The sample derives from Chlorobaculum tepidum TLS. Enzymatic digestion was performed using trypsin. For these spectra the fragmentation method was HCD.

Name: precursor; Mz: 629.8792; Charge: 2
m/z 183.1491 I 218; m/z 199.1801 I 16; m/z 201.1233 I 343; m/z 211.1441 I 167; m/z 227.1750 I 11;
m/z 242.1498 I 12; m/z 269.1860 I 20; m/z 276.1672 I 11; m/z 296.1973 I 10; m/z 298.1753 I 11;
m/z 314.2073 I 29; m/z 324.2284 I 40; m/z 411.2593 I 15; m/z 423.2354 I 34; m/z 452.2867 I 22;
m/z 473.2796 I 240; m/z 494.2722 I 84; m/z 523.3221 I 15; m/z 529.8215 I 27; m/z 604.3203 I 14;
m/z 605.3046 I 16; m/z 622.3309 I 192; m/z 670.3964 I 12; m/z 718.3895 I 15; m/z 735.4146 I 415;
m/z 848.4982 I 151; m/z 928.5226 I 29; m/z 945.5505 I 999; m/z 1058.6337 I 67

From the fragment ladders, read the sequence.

Neutral mass 1257.744 Da (precursor m/z 629.8792, 2+).

The y ions, taken from the C-terminus, build up from water plus a proton (19.018):
y2 276.1672: +257.1494 = a gap that fits E + K, or R + T (order open)
y3 423.2354: +147.0682 = F
y4 494.2722: +71.0368 = A
y5 622.3309: +128.0587 = Q
y6 735.4146: +113.0837 = L/I
y7 848.4982: +113.0836 = L/I
y8 945.5505: +97.0523 = P
y9 1058.6337: +113.0832 = L/I
Mass difference, last y ion to MH+: 200.12 = a gap that fits L/I + S, or T + V (order open)

The b-ion series, read from the N-terminus, with a start of 1.007 (one proton):
b2 201.1233: +200.1160 = a gap that fits L/I + S, or T + V (order open)
b3 314.2073: +113.0840 = L/I
b4 411.2593: +97.0520 = P

So far the sequence reads [200.1160]LPLLQAF[257.1494], with masses in place of the unread parts. I and L are not distinguished.

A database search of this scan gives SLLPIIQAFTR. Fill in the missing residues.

200.1160 = SL (calculated 200.116)
257.1494 = TR (calculated 257.149)
Its calculated mass is 1257.745 Da, and the precursor gives 1257.744.

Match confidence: confident, 99%
Peak identities: 183.1491: int(LP-CO) | 199.1801: int(LL-CO) | 201.1233: b2 | 211.1441: int(LP) | 227.1750: int(LL) | 242.1498: int(IQ) | 276.1672: y2 | 296.1973: b3-H2O | 314.2073: b3 | 324.2284: int(LLP) | 411.2593: b4 | 423.2354: y3 | 452.2867: int(PIIQ) | 473.2796: y8^2 | 494.2722: y4 | 523.3221: int(PIIQA) | 529.8215: y9^2 | 604.3203: y5-H2O | 605.3046: y5-NH3 | 622.3309: y5 | 670.3964: int(PIIQAF) | 718.3895: y6-NH3 | 735.4146: y6 | 848.4982: y7 | 928.5226: y8-NH3 | 945.5505: y8 | 1058.6337: y9